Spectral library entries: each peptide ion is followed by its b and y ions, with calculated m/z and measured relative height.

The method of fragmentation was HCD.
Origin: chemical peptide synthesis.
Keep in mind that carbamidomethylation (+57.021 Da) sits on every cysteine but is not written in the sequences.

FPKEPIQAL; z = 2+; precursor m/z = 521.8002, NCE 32
- 132.102 ... 919 <y1>
- 203.139 ... 999 <y2>
- 245.128 ... 179 <b2>
- 300.163 ... 218 <b5++>
- 331.198 ... 122 <y3>
- 356.705 ... 79 <b6++>
- 373.223 ... 174 <b3>
- 420.734 ... 318 <b7++>
- 448.266 ... 244 <y8++>
- 456.253 ... 166 <b8++>
- 502.266 ... 514 <b4>
- 541.334 ... 156 <y5>
- 599.319 ... 273 <b5>
- 670.377 ... 67 <y6>
- 712.403 ... 887 <b6>
- 798.472 ... 215 <y7>
- 840.461 ... 695 <b7>
- 895.525 ... 234 <y8>
- 911.499 ... 265 <b8>

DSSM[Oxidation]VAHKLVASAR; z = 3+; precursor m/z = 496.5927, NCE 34
- 175.119 ... 999 <y1>
- 203.066 ... 244 <b2>
- 246.156 ... 61 <y2>
- 333.188 ... 145 <y3>
- 372.740 ... 124 <y7++>
- 404.225 ... 595 <y4>
- 437.134 ... 32 <b4>
- 441.269 ... 273 <y8++>
- 476.788 ... 272 <y9++>
- 493.242 ... 36 <b9++>
- 503.294 ... 545 <y5>
- 526.322 ... 282 <y10++>
- 599.840 ... 199 <y11++>
- 616.378 ... 394 <y6>
- 643.356 ... 445 <y12++>
- 686.872 ... 61 <y13++>
- 744.473 ... 177 <y7>
- 881.532 ... 62 <y8>

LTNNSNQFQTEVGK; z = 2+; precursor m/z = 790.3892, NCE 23
- 147.113 ... 79 <y1>
- 204.134 ... 999 <y2>
- 215.139 ... 148 <b2>
- 303.203 ... 431 <y3>
- 329.182 ... 79 <b3>
- 432.245 ... 256 <y4>
- 443.225 ... 184 <b4>
- 525.764 ... 6 <y9++>
- 530.257 ... 143 <b5>
- 533.293 ... 454 <y5>
- 569.280 ... 8 <y10++>
- 626.302 ... 66 <y11++>
- 644.300 ... 87 <b6>
- 661.352 ... 307 <y6>
- 683.323 ... 804 <y12++>
- 733.847 ... 387 <y13++>
- 772.358 ... 203 <b7>
- 808.420 ... 484 <y7>
- 919.427 ... 88 <b8>
- 936.479 ... 219 <y8>
- 1047.485 ... 88 <b9>
- 1050.521 ... 355 <y9>
- 1137.553 ... 359 <y10>
- 1148.533 ... 49 <b10>
- 1251.596 ... 222 <y11>
- 1277.576 ... 92 <b11>
- 1365.639 ... 163 <y12>
- 1376.644 ... 213 <b12>
- 1433.666 ... 30 <b13>
- 1466.687 ... 9 <y13>

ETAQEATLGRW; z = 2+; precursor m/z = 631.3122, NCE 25
- 205.097 ... 149 <y1>
- 231.098 ... 236 <b2>
- 302.135 ... 90 <b3>
- 316.679 ... 7 <y5++>
- 352.198 ... 4 <y6++>
- 361.198 ... 126 <y2>
- 416.719 ... 3 <y7++>
- 418.220 ... 999 <y3>
- 430.193 ... 192 <b4>
- 480.749 ... 199 <y8++>
- 516.267 ... 183 <y9++>
- 529.267 ... 121 <b10++>
- 531.304 ... 554 <y4>
- 559.236 ... 153 <b5>
- 566.791 ... 45 <y10++>
- 630.273 ... 81 <b6>
- 632.352 ... 870 <y5>
- 703.389 ... 918 <y6>
- 731.321 ... 33 <b7>
- 832.431 ... 759 <y7>
- 844.405 ... 25 <b8>
- 901.426 ... 9 <b9>
- 960.490 ... 252 <y8>
- 1031.527 ... 245 <y9>
- 1057.527 ... 57 <b10>
- 1132.575 ... 9 <y10>

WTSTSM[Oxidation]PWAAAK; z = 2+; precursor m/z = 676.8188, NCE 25
- 147.113 ... 91 <y1>
- 218.150 ... 154 <y2>
- 288.134 ... 567 <b2>
- 289.187 ... 185 <y3>
- 360.224 ... 139 <y4>
- 375.166 ... 33 <b3>
- 395.699 ... 4 <y7++>
- 439.215 ... 28 <y8++>
- 476.214 ... 26 <b4>
- 489.739 ... 31 <y9++>
- 533.255 ... 96 <y10++>
- 546.303 ... 32 <y5>
- 563.246 ... 14 <b5>
- 583.779 ... 80 <y11++>
- 643.356 ... 723 <y6>
- 710.281 ... 41 <b6>
- 790.392 ... 166 <y7>
- 877.424 ... 252 <y8>
- 978.471 ... 212 <y9>
- 993.413 ... 9 <b8>
- 1064.451 ... 18 <b9>
- 1065.503 ... 999 <y10>
- 1135.488 ... 18 <b10>
- 1166.551 ... 254 <y11>
- 1206.525 ... 19 <b11>

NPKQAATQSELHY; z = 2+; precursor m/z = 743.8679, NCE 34
- 212.103 ... 150 <b2>
- 319.140 ... 999 <y2>
- 340.198 ... 110 <b3>
- 432.224 ... 205 <y3>
- 468.257 ... 113 <b4>
- 528.259 ... 49 <b10++>
- 539.294 ... 60 <b5>
- 561.267 ... 73 <y4>
- 610.331 ... 45 <b6>
- 638.320 ... 134 <y11++>
- 648.299 ... 165 <y5>
- 653.331 ... 62 <b12++>
- 686.846 ... 143 <y12++>
- 711.378 ... 39 <b7>
- 776.357 ... 65 <y6>
- 839.437 ... 41 <b8>
- 877.405 ... 165 <y7>
- 948.442 ... 172 <y8>
- 1019.479 ... 387 <y9>
- 1055.512 ... 110 <b10>
- 1147.538 ... 215 <y10>
- 1168.596 ... 86 <b11>
- 1275.633 ... 61 <y11>

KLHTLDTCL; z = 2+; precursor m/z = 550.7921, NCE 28
- 132.102 ... 431 <y1>
- 242.186 ... 119 <b2>
- 292.133 ... 857 <y2>
- 354.706 ... 82 <b6++>
- 379.245 ... 357 <b3>
- 393.180 ... 206 <y3>
- 405.229 ... 326 <b7++>
- 480.293 ... 131 <b4>
- 485.245 ... 999 <b8++>
- 508.207 ... 83 <y4>
- 593.377 ... 206 <b5>
- 621.291 ... 74 <y5>
- 708.404 ... 438 <b6>
- 722.339 ... 108 <y6>
- 809.452 ... 586 <b7>
- 859.398 ... 126 <y7>
- 969.482 ... 453 <b8>